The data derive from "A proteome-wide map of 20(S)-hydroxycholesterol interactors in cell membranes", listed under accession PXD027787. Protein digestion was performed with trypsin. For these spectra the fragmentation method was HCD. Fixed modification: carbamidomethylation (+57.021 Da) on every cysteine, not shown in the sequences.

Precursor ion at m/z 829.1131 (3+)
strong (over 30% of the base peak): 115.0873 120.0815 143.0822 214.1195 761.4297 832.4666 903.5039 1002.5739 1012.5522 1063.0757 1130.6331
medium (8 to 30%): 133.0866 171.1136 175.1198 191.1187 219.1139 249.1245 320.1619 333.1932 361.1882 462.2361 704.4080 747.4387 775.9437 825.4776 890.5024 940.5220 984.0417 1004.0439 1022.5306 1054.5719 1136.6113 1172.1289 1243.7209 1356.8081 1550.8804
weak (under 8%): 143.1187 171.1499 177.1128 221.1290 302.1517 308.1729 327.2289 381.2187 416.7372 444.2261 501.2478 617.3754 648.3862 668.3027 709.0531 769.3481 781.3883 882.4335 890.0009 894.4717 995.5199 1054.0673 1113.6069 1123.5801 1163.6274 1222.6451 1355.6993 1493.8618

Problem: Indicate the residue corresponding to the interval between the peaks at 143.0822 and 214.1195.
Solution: The two peaks differ by 71.0373; this matches alanine (A), residue mass 71.0371.

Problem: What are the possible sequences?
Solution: [Carbamyl]-VAFTGSTEVGHLIQVAAGSSNLKR (90%)

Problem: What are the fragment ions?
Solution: 214.12 b(2), 143.08 b(1), 1063.08 y(21)++, 120.08 imm. F, 1012.55 y(20)++, 903.50 y(9), 832.47 y(8), 761.43 y(7), 1130.63 y(11), 115.09 a(1), 1002.57 y(10), 1243.72 y(12), 361.19 b(3), 1136.61 y(22)++, 175.12 y(1), 1172.13 y(23)++, 1356.81 y(13), 984.04 y(19)++, 775.94 y(15)++, 249.12 internal-FT, 462.24 b(4), 940.52 y(18)++, 1054.57 y(21)-NH3++, 1550.88 y(15), 320.16 internal-AFT, 825.48 y(16)++, 333.19 a(3), 747.44 y(14)++, 191.12 internal-AF-CO, 1004.04 y(20)-NH3++, 704.41 y(6), 219.11 internal-AF, 890.50 y(17)++ iso1, 171.11 internal-VA, 501.25 b(5)-H2O, 221.13 internal-FT-CO, 1054.07 y(21)-H2O++, 617.38 y(5), 416.74 y(8)++, 890.00 y(17)++, 709.05 y(21)+++, 1355.70 b(13), 444.23 b(4)-H2O, 302.15 internal-AFT-H2O, 1493.86 y(14), 143.12 internal-VA-CO, 308.17 internal-GHL, 381.22 y(7)++, 1113.61 y(11)-NH3